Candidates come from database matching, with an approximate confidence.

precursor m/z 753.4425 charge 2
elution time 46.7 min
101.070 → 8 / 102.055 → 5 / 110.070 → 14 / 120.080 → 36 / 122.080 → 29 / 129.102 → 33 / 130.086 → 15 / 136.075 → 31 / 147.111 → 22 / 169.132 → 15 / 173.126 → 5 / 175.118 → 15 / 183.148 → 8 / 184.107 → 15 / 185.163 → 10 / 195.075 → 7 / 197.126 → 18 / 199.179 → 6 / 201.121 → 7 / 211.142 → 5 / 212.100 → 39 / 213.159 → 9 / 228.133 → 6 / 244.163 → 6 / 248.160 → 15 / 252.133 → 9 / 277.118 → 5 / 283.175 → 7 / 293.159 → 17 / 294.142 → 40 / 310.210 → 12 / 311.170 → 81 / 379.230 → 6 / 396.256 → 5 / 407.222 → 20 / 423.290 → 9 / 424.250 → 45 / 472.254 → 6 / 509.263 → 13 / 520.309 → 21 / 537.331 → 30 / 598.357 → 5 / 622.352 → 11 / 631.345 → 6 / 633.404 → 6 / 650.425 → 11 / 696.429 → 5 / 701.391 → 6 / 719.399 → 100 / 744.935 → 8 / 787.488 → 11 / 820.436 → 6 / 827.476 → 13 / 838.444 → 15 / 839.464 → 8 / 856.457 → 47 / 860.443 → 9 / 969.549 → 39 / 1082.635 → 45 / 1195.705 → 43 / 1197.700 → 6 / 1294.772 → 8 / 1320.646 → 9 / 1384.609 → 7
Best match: NPVLLLHPLGGFTK - very high, 99%
Molecular formula: C72H116N18O17; Theoretical neutral mass: 1504.8766 Da; Precursor error: -4.1 ppm; Share of listed intensity explained: 83%; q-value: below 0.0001
Interpreted peaks:
  147.111 y1
  248.160 y2
  509.263 y5
  622.352 y6
  719.399 y7
  856.457 y8
  969.549 y9
  1082.635 y10
  1195.705 y11
  598.357 y11 2+
  1294.772 y12
  696.429 y13 2+
  212.100 b2
  311.170 b3
  424.250 b4
  537.331 b5
  650.425 b6
  787.488 b7
  129.102 y1-H2O
  130.086 y1-NH3
  701.391 y7-H2O
  838.444 y8-H2O
  195.075 b2-NH3
  293.159 b3-H2O
  294.142 b3-NH3
  407.222 b4-NH3
  520.309 b5-NH3
  633.404 b6-NH3
  184.107 a2
  283.175 a3
  396.256 a4
  744.935 precursor-NH3 2+
  169.132 int(PV-CO)
  183.148 int(PL-CO)
  185.163 int(VL-CO)
  197.126 int(PV)
  211.142 int(PL)
  213.159 int(VL)
  228.133 int(LGG)
  310.210 int(PVL)
  423.290 int(PVLL)
  472.254 int(PLGGF)
  110.070 imm H
  120.080 imm F

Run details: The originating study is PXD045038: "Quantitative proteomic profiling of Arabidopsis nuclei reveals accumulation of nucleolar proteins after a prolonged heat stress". Taxon: Arabidopsis thaliana. Sample details: strain: Col-0; material: seedling nuclei; time: 15-day-old seedlings; medium: MS medium with 1% sucrose; extract: nuclear protein extract. The digest was prepared with trypsin. Analysis was carried out on Q Exactive Plus.